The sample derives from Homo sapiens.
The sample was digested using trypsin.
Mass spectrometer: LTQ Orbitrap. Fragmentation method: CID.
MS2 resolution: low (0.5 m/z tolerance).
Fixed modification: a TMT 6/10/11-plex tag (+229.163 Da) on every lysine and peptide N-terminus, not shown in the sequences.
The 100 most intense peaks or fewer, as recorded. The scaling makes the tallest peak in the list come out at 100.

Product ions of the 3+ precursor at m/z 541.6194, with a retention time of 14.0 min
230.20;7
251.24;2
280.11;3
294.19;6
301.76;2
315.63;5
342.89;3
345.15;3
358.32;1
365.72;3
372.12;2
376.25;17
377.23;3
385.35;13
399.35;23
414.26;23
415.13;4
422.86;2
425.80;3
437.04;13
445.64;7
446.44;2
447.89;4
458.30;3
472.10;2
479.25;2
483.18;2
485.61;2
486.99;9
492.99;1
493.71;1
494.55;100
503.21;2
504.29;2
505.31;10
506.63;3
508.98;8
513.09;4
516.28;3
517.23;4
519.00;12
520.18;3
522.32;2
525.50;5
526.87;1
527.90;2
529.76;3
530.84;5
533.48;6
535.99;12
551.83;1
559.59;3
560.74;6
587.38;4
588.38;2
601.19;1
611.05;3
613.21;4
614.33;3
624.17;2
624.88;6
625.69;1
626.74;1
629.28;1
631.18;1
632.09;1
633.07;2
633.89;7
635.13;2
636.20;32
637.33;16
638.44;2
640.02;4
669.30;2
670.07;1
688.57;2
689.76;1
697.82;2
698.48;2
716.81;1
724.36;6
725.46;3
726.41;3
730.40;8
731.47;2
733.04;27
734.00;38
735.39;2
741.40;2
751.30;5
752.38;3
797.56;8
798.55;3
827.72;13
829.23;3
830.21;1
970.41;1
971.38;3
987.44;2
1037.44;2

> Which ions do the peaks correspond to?
505.31 → y2
636.20 → y3
751.30 → y4
345.15 → b1
437.04 → b5^2
494.55 → b6^2
376.25 → y1 or y4^2
535.99 → precursor-H2O^3
637.33 → y3+i
752.38 → y4+i

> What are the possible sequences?
DRELEDMEK [confident]

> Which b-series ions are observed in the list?
b1, b5 and b6.

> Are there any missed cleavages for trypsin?
After R2; 1 in total.